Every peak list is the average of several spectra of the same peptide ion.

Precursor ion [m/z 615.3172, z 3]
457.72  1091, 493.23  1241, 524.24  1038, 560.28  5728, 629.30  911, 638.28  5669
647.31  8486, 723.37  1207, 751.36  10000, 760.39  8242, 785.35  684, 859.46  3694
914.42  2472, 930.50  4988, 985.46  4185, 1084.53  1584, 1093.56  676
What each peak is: y5 at 560.28, y6 +S at 647.31, y7 +I at 760.39, y8 +V at 859.46, y9 +A at 930.50, y10 +Y at 1093.56, b5 at 524.24, b6 +N at 638.28, b7 +I at 751.36, b8 +Y at 914.42, b8^2 at 457.72, b9 +A at 985.46, b9^2 at 493.23, b10 +V at 1084.53, y6-H2O at 629.30, a7 at 723.37
First choice: TVHDANIYAVISPQMGK, firm, 99%
Modified residues: none; Elemental formula: C81H130N22O25S; Monoisotopic mass: 1842.9298 Da; Bonds covered: 8 of 16

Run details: The sample was sourced from Zea mays. Spectra were acquired by CID fragmentation.